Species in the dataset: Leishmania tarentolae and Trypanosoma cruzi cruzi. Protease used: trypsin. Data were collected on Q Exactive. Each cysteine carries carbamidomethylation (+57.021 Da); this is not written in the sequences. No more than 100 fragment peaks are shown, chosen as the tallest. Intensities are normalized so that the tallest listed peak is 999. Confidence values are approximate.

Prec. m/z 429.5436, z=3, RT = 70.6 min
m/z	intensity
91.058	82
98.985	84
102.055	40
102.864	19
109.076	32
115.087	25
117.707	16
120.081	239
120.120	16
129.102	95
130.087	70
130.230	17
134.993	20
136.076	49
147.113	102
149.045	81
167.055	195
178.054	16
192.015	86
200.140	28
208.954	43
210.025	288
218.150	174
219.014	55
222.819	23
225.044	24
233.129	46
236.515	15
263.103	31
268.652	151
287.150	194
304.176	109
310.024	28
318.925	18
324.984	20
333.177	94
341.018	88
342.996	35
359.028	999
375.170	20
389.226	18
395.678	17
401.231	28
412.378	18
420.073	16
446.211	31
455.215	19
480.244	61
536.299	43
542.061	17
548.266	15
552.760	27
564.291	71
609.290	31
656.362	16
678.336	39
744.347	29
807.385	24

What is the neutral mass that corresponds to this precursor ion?
That works out to 1285.609 Da: (m/z − 1.00728) × 3.

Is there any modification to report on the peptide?
Nope.

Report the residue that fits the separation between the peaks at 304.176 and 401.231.
The gap amounts to 97.055; the matching residue is proline (P) at residue mass 97.053.

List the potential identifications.
FRPYNEFDAK [99%]

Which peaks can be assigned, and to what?
| m/z | ion |
|---|---|
| 147.113 | y1 |
| 218.150 | y2 |
| 333.177 | y3 |
| 480.244 | y4 |
| 609.290 | y5 |
| 304.176 | b2 |
| 401.231 | b3 |
| 564.291 | b4 |
| 678.336 | b5 |
| 807.385 | b6 |
| 129.102 | y1-H2O |
| 130.087 | y1-NH3 |
| 200.140 | y2-H2O |
| 287.150 | b2-NH3 |
| 395.678 | b6-NH3++ |
| 536.299 | a4 |
| 102.055 | immonium E |
| 120.081 | immonium F |
| 136.076 | immonium Y |

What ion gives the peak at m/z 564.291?
The identity of the m/z 564.291 peak is b4: the first 4 residues (FRPY), charge 1+.

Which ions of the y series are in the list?
y1, y2, y3, y4 and y5.